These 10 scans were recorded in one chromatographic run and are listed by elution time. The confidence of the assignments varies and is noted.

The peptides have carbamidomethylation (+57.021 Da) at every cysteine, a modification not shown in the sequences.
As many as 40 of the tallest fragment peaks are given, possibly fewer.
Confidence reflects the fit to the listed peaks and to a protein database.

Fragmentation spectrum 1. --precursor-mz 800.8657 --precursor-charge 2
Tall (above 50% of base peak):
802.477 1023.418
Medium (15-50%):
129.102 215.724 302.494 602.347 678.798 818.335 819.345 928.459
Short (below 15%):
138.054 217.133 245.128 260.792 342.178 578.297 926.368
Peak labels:
ion	m/z
y8	926.368
y9 +P	1023.418
y12²⁺ +PVH	678.798
b2 +PF	245.128
b3 +P	342.178
b5 +VH	578.297
y1-H2O	129.102
a2	217.133
Shortlist:
- PFPVHPGTAECCTK	0.90
Monoisotopic mass: 1599.7174 Da

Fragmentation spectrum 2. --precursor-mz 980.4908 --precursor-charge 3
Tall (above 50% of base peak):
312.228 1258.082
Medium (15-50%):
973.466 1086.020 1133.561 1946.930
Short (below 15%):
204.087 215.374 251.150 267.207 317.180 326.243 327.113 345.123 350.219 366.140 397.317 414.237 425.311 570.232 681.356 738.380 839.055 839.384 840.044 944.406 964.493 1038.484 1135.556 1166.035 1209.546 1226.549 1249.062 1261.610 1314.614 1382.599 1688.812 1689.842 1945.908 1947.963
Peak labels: no assignments
Shortlist: unassigned

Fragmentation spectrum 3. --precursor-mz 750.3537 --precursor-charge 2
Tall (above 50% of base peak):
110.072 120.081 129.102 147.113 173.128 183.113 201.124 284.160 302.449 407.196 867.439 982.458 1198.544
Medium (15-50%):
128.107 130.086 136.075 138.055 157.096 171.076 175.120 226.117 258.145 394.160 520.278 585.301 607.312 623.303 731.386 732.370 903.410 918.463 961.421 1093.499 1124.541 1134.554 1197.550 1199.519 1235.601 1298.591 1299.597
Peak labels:
ion	m/z
y1 +K	147.113
y3 +ME	407.196
y4 +I	520.278
y5 +S	607.312
y7 +M(+15.99)L	867.439
y8 +D	982.458
y10 +SQ	1197.550
y11 +T	1298.591
b2 +VT	201.124
y1-H2O	129.102
y1-NH3	130.086
y2-H2O	258.145
y8-CH4SO	918.463
y9-NH3	1093.499
b2-H2O	183.113
b3-H2O	284.160
a2	173.128
y10 M+1	1198.544
y11 M+1	1299.597
Shortlist:
- VTTSQDM(+15.99)LSIMEK at M+1	0.70
- VTTSQ(+0.98)DM(+15.99)LSIMEK	0.15

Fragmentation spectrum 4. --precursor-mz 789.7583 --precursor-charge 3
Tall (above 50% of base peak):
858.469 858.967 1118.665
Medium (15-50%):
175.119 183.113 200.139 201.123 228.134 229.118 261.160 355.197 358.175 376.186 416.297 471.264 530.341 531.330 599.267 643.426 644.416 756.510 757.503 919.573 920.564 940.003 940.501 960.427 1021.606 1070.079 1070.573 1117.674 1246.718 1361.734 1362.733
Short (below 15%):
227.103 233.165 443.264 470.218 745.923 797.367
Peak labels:
ion	m/z
y1 +R	175.119
y3 +IK	416.297
y4 +N	530.341
y5 +L	643.426
y6 +I	756.510
y7 +Y	919.573
y9 +PT	1117.674
y10 +E	1246.718
y11 +D	1361.734
y14²⁺ +PEK	858.469
y15²⁺ +Y	940.003
y17²⁺ +FL	1070.079
b2 +Q(+0.98)V	229.118
b3 +F	376.186
y3-NH3²⁺	200.139
b3-H2O	358.175
b4-H2O	471.264
a2	201.123
internal PE	227.103
internal LN	228.134
internal FL-CO	233.165
internal FL	261.160
internal PEK	355.197
internal PEKDE	599.267
y14²⁺ M+1	858.967
y15²⁺ M+1	940.501
y17²⁺ M+1	1070.573
y11 M+1	1362.733
Shortlist:
- Q(+0.98)VFLYPEKDEPTYILNIKR	0.98
Monoisotopic mass: 2366.2522 Da

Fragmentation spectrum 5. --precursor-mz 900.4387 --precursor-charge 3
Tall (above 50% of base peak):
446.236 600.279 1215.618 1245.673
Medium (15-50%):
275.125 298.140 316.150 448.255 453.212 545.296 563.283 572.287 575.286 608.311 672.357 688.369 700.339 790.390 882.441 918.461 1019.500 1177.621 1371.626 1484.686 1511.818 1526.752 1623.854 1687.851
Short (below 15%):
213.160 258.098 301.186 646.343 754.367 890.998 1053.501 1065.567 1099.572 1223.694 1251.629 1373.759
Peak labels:
ion	m/z
y4	446.236
y5 +V	545.296
y7 +NM	790.390
y8 +Q	918.461
y9 +T	1019.500
y11 +PV	1215.618
y11²⁺	608.311
b12	1371.626
b13 +I	1484.686
b16-H2O²⁺	882.441
Shortlist:
- EKFSDASYQ(+0.98)SINIPVTQNMVPSSR	0.45
- EKFSDASYQSIN(+0.98)IPVTQNMVPSSR	0.40

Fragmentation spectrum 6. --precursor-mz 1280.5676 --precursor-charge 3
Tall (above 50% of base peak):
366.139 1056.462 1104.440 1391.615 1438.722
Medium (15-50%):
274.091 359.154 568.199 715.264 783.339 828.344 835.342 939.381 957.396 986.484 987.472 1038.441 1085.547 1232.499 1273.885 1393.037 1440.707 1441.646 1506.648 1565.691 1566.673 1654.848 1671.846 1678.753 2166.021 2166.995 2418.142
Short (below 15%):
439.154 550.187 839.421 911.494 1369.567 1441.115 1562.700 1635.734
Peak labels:
ion	m/z
y6	835.342
y9 +PGN(+0.98)	1104.440
y10 +Q	1232.499
y11 +H	1369.567
y13 +PV	1565.691
y13²⁺	783.339
y24²⁺	1391.615
y25²⁺ +V	1441.115
y28²⁺ +FLE	1635.734
b4	439.154
b5 +E	568.199
b6 +F	715.264
b7 +L	828.344
b8 +E	957.396
b9 +V	1056.462
b5-H2O	550.187
b8-H2O	939.381
b9-H2O	1038.441
precursor-H2O³⁺	1273.885
Shortlist:
- EGDHEFLEVPEAQEDVEATFPVHQPGN(+0.98)YSCSYR at M+2	0.90
Monoisotopic mass: 3836.6537 Da

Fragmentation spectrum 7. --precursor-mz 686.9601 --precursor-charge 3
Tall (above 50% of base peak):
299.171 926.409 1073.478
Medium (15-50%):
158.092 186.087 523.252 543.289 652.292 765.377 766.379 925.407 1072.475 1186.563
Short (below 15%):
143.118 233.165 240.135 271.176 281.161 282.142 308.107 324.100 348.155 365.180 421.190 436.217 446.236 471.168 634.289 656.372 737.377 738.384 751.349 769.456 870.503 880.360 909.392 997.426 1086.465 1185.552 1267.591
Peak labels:
ion	m/z
y6	751.349
y9 +N(+0.98)GY	1086.465
b2 +CY	324.100
b3 +F	471.168
y1-NH3	158.092
Shortlist:
- CYFPYLEN(+0.98)GYNQNYGR	0.55

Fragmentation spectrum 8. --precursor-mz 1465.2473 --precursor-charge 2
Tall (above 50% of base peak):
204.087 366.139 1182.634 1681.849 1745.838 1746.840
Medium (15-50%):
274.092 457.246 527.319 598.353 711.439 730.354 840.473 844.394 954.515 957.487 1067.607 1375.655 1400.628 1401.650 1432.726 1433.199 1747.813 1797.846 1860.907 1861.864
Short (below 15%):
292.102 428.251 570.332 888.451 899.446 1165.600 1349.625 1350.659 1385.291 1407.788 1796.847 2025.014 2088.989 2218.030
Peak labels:
ion	m/z
y3 +YFK	457.246
y4 +I	570.332
y5 +C	730.354
y6 +N	844.394
y7 +L	957.487
y14	1745.838
b5	527.319
b6 +A	598.353
b7 +L	711.439
b8 +E	840.473
b9 +N	954.515
b10 +I	1067.607
b11 +D	1182.634
y14-CH4SO	1681.849
b11-NH3	1165.600
internal IKDA	428.251
y14 M+1	1746.840
Shortlist:
- GLIKDALENIDPATQM(+15.99)MILNCIYFK at M+2	0.60
- GLIKDALENIDPATQMM(+15.99)ILNCIYFK at M+2	0.35

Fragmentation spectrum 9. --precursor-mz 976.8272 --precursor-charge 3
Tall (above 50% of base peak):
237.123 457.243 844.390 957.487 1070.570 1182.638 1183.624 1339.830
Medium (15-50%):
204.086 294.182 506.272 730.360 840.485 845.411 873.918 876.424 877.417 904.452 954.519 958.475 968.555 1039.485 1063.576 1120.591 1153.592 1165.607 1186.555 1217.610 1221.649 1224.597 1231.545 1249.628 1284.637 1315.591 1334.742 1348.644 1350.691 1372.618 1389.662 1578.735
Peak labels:
ion	m/z
y2 +FK	294.182
y3 +Y	457.243
y5 +CI	730.360
y7 +LN	957.487
y8 +I	1070.570
y9 +M(+15.99)	1217.610
y10 +M	1348.644
y12 +TQ(+0.98)	1578.735
y14²⁺ +PA	873.918
b8	840.485
b9 +N	954.519
b11 +ID	1182.638
b11-NH3	1165.607
Shortlist:
- GLIKDALENIDPATQ(+0.98)MM(+15.99)ILNCIYFK	0.80
- GLIKDALENIDPATQMM(+15.99)ILNCIYFK at M+1	0.10
- GLIKDALENIDPATQ(+0.98)M(+15.99)MILNCIYFK	0.05

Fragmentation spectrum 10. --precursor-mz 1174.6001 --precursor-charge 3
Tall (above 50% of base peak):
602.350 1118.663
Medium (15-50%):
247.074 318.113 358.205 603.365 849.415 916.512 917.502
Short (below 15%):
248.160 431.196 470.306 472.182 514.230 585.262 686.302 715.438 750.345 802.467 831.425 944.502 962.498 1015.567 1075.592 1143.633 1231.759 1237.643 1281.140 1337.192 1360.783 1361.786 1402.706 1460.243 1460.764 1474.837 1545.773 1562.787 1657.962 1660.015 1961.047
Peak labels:
ion	m/z
y2 +TK	248.160
y6	602.350
y7 +L	715.438
y8 +S	802.467
y9 +N	916.512
y10 +V	1015.567
y11 +Q	1143.633
y24²⁺	1337.192
y26²⁺ +FV	1460.243
b2 +DM	247.074
b3 +A	318.113
b4 +L	431.196
b7 +TAF	750.345
b8 +V	849.415
b9 +L	962.498
b10 +I	1075.592
b18	1961.047
b5-H2O	514.230
b6-H2O	585.262
b9-H2O	944.502
Shortlist:
- DMALTAFVLISLQ(+0.98)EAKDICEEQVNSLPGSITK	0.40
- DMALTAFVLISLQEAKDICEEQ(+0.98)VNSLPGSITK	0.20
- DMALTAFVLISLQEAKDICEEQVNSLPGSITK at M+1	0.10

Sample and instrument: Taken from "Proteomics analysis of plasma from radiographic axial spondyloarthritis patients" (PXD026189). The biological source of the sample is Homo sapiens. Conditions of this sample: material: depleted plasma; treatment: adalimumab; clinical group: axial spondyloarthritis, responder. Digestion was done with trypsin. Spectra from Q Exactive HF.